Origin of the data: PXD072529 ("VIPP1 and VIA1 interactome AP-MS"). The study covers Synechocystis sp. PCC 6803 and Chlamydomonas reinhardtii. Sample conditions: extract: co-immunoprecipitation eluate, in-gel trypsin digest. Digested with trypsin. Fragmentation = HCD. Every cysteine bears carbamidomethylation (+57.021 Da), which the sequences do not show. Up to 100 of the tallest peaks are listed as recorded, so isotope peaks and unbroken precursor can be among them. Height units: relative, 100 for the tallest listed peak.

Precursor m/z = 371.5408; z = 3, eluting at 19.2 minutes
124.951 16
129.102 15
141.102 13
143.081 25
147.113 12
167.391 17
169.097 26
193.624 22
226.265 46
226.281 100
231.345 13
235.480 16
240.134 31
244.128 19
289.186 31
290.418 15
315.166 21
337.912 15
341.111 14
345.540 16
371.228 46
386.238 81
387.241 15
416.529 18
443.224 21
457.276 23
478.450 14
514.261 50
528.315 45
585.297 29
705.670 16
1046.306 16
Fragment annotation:
| m/z | ion |
|---|---|
| 147.113 | y1 |
| 289.186 | y3 |
| 386.238 | y4 |
| 193.624 | y4++ |
| 457.276 | y5 |
| 528.315 | y6 |
| 244.128 | b2 |
| 315.166 | b3 |
| 443.224 | b5 |
| 514.261 | b6 |
| 585.297 | b7 |
| 129.102 | y1-H2O |
| 141.102 | AP-CO internal |
| 143.081 | AA internal |
| 169.097 | AP internal |
| 240.134 | AAP internal |
| 387.241 | y4 isotope |
Likeliest peptide: KDAGAAAAAPAAK
Match probability: 0.99
Other candidates: none in contention
Cleavages seen: 9 of 12
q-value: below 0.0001
Protein: tRNA-binding domain-containing protein (CHLRE_03g145967v5, A0A2K3DVD7)
Residues: 255-267
Species: Chlamydomonas reinhardtii
Measured neutral mass: 1111.601 Da